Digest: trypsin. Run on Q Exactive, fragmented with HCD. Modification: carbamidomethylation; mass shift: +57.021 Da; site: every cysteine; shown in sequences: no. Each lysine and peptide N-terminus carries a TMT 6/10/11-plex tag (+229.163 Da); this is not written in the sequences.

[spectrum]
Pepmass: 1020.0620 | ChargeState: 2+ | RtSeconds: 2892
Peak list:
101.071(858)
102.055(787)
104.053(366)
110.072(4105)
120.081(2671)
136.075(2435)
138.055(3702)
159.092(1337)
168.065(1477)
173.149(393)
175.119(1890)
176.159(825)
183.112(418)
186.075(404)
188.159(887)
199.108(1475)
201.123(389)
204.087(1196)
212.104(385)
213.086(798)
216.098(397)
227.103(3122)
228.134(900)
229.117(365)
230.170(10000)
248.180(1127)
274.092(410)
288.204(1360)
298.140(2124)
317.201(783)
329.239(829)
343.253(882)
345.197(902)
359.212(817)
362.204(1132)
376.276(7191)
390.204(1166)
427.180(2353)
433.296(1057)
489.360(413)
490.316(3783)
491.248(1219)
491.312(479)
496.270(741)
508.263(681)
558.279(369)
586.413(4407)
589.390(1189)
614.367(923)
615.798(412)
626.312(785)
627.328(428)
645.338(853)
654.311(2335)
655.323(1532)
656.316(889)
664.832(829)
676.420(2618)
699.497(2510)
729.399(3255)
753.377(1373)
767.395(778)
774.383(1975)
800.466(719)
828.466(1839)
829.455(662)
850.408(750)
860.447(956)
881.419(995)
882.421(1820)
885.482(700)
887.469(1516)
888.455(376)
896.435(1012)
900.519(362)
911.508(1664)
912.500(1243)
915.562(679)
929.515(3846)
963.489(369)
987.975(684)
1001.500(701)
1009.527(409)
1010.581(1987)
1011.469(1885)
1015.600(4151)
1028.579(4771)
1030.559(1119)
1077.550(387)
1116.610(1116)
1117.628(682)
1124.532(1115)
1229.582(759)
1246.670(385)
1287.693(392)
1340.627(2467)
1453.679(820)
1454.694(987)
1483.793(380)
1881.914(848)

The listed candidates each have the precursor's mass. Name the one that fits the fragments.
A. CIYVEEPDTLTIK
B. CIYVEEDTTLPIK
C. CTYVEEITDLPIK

Result: C, CTYVEEITDLPIK.

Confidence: 0.99
Marked peaks: 376.276 y1, 489.360 y2, 586.413 y3, 699.497 y4, 915.562 y6, 390.204 b1, 491.248 b2, 654.311 b3, 753.377 b4, 882.421 b5, 1011.469 b6, 1124.532 b7, 1340.627 b9, 362.204 a1, 626.312 a3, 102.055 immonium E, 136.075 immonium Y, 230.170 tag ion